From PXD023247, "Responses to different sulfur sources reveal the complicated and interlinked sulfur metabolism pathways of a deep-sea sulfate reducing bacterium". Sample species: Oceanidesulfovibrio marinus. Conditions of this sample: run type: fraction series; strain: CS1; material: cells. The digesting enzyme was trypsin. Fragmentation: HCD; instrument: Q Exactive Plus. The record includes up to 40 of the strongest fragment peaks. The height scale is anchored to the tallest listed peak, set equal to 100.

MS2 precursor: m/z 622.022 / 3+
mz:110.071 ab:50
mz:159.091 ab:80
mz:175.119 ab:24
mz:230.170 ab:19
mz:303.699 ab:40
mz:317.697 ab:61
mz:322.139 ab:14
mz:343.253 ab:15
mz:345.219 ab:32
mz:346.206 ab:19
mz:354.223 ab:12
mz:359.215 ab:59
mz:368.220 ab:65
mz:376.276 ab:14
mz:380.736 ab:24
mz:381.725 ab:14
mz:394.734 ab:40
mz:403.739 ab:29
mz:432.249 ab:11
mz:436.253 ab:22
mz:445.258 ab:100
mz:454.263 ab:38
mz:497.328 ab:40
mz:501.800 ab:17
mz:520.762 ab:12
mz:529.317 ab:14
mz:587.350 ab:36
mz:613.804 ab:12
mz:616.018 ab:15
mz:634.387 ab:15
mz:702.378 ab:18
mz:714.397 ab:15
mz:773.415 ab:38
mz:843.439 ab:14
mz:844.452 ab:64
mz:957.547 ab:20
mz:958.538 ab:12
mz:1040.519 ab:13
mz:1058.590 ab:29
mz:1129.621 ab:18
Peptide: (tmt)-LPGHTATLAADLEAVR - secure
Modified residues: a TMT 6/10/11-plex tag on the N-terminus | Elemental formula: C79[13C]4H139N22[15N]O25 | Explained intensity: 67% | Bond coverage: 11 of 15 | Taxon: Oceanidesulfovibrio marinus
Assigned peaks: b(7)-H2O++ 445.258 | b(5)++ 368.220 | y(8) 844.452 | b(4)++ 317.697 | b(5)-H2O++ 359.215 | H immonium 110.071 | b(3) 497.328 | b(6)-H2O++ 394.734 | b(7)++ 454.263 | y(7) 773.415 | y(5) 587.350 | b(6)++ 403.739 | y(10) 1058.590 | y(1) 175.119 | whole tag 230.170 | y(6) 702.378 | y(11) 1129.621 | b(8)-H2O++ 501.800 | prec-H2O+++ 616.018 | b(1) 343.253 | b(4) 634.387